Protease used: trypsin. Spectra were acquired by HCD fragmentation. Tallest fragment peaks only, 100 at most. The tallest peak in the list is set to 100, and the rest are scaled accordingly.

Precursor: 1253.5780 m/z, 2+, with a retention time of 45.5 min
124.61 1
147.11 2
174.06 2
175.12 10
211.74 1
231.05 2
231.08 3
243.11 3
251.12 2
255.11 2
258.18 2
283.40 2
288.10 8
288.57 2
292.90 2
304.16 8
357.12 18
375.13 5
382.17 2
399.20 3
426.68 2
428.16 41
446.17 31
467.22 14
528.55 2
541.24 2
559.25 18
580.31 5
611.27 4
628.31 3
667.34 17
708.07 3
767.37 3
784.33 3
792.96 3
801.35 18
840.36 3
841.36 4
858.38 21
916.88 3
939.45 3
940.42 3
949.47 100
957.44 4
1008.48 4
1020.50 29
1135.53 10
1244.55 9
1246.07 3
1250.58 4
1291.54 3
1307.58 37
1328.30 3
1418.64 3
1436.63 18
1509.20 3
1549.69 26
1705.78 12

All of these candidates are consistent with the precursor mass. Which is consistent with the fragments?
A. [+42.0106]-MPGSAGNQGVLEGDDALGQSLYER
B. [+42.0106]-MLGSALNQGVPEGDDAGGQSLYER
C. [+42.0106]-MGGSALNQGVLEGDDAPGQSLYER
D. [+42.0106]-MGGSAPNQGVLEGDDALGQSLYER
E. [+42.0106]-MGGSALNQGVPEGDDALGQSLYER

Choice C, [+42.0106]-MGGSALNQGVLEGDDAPGQSLYER. Matched b and y fragment ions: 6 for A, 6 for B, 22 for C, 10 for D and 16 for E.

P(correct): 0.99
Marked peaks:
| m/z | ion |
|---|---|
| 174.06 | b1 |
| 175.12 | y1 |
| 231.08 | b2 |
| 243.11 | int. NQ |
| 288.10 | b3 |
| 304.16 | y2 |
| 357.12 | b4-H2O |
| 375.13 | b4 |
| 399.20 | int. NQGV |
| 428.16 | b5-H2O |
| 446.17 | b5 |
| 467.22 | y3 |
| 541.24 | b6-H2O |
| 559.25 | b6 |
| 580.31 | y4 |
| 667.34 | y5 |
| 784.33 | b8-NH3 |
| 801.35 | b8 |
| 840.36 | b9-H2O |
| 841.36 | b9-NH3 |
| 858.38 | b9 |
| 939.45 | b10-H2O |
| 940.42 | b10-NH3 |
| 949.47 | y8 |
| 957.44 | b10 |
| 1020.50 | y9 |
| 1135.53 | y10 |
| 1250.58 | y11 |
| 1307.58 | y12 |
| 1436.63 | y13 |
| 1549.69 | y14 |
| 1705.78 | y16 |